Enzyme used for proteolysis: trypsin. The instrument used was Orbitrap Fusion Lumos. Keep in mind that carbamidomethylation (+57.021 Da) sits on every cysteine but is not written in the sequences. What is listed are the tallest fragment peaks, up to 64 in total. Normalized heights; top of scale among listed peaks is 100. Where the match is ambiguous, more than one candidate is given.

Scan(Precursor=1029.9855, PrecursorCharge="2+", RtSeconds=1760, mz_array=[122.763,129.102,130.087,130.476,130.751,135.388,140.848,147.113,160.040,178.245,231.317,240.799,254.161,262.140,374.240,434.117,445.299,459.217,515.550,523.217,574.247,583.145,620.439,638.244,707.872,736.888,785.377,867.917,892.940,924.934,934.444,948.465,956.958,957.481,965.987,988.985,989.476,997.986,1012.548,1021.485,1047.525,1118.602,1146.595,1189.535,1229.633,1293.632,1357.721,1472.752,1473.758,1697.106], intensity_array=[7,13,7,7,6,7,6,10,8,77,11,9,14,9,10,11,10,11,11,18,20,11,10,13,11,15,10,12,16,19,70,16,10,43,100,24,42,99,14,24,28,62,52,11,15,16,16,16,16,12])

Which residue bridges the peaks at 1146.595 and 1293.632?
It works out to 147.037, which fits methionine (M) with oxidation (residue mass 147.035).

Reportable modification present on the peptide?
Reportable modification: yes; oxidation on M11 and oxidation on M14.

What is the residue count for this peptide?
Number of residues: 17.

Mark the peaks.
m/z 147.113: y1+ +K
m/z 262.140: y2+ +D
m/z 523.217: y4+ +M(+15.99)N
m/z 638.244: y5+ +D
m/z 254.161: b2+ +RP
m/z 934.444: b8+
m/z 1047.525: b9+ +L
m/z 1146.595: b10+ +V
m/z 1293.632: b11+ +M(+15.99)
m/z 129.102: y1-H2O+
m/z 130.087: y1-NH3+
m/z 574.247: y5-CH4SO+
m/z 459.217: b8-NH3++
m/z 1229.633: b11-CH4SO+
m/z 1357.721: b12-CH4SO+
m/z 1472.752: b13-CH4SO+
m/z 1118.602: a10+
m/z 997.986: precursor-CH4SO++
m/z 1473.758: b13-CH4SO+ isotope

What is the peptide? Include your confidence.
RPGLMYTDLVM(+15.99)KDM(+15.99)NDK
Assignment confidence: firm